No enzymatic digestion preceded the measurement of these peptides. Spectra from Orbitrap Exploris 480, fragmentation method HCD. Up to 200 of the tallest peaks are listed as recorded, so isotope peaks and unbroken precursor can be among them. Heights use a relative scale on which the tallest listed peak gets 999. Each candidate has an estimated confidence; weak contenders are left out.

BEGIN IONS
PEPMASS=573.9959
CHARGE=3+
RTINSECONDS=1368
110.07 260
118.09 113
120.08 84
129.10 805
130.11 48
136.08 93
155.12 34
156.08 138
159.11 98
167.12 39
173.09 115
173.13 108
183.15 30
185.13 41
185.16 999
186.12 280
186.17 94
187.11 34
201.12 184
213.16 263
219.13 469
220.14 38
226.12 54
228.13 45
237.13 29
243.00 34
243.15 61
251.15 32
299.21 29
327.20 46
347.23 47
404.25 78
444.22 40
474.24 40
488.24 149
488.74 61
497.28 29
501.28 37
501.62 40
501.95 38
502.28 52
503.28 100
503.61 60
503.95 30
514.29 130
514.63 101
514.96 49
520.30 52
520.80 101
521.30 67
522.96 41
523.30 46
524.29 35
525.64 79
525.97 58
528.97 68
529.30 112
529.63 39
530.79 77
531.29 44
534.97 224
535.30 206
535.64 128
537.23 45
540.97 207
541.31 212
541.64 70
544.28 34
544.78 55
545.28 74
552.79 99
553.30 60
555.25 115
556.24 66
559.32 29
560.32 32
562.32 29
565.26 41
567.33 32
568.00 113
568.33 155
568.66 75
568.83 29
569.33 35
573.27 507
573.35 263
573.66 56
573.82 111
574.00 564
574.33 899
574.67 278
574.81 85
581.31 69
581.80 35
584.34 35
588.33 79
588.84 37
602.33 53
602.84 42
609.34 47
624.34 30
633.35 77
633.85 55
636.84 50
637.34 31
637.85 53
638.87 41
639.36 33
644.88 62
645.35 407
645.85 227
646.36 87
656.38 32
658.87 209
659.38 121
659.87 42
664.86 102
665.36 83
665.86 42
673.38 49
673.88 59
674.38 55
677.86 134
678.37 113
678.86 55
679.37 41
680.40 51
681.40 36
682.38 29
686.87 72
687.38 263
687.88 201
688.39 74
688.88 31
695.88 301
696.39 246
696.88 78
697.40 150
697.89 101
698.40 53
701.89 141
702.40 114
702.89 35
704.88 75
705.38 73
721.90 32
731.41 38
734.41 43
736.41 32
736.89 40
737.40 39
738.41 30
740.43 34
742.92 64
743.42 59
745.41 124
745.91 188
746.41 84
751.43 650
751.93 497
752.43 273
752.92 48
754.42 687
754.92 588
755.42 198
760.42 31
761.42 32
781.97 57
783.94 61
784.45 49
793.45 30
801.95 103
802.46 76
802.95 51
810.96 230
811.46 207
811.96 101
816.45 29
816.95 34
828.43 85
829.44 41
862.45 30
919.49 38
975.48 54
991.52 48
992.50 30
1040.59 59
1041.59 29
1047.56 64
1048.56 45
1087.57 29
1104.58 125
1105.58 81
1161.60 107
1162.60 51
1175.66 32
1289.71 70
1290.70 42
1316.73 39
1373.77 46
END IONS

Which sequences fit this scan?
VINKERKGDYLGKTV [confident]

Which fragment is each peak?
118.09,y1
136.08,immonium Y
185.16,a2
186.12,internal KG
186.17,a2 M+1
201.12,y2-H2O
213.16,b2
219.13,y2
220.14,y2 M+1
228.13,internal IN
243.15,internal NK
299.21,a3
327.20,b3
347.23,y3
404.25,y4
503.28,y13+++
503.61,y13+++ M+1
503.95,y13+++ M+2
520.80,b9++
521.30,b9++ M+1
540.97,y14+++
541.31,y14+++ M+1
541.64,y14+++ M+2
568.00,precursor-H2O+++
568.33,precursor-NH3+++
568.66,precursor-NH3+++ M+1
574.00,precursor+++
574.33,precursor+++ M+1
574.67,precursor+++ M+2
584.34,b5
602.33,b10++
624.34,y11-H2O++
633.35,y11++
633.85,y11++ M+1
658.87,b11++
659.38,b11++ M+1
680.40,y6
681.40,y6 M+1
687.38,b12++
687.88,b12++ M+1
742.92,b13-NH3++
743.42,b13-NH3++ M+1
745.41,y13-H2O++
745.91,y13-NH3++
746.41,y13-NH3++ M+1
751.43,b13++
751.93,b13++ M+1
752.43,b13++ M+2
754.42,y13++
754.92,y13++ M+1
755.42,y13++ M+2
793.45,b14-NH3++
801.95,b14++
802.46,b14++ M+1
810.96,y14++
811.46,y14++ M+1
811.96,y14++ M+2
1040.59,b9
1041.59,b9 M+1
1316.73,b11
1373.77,b12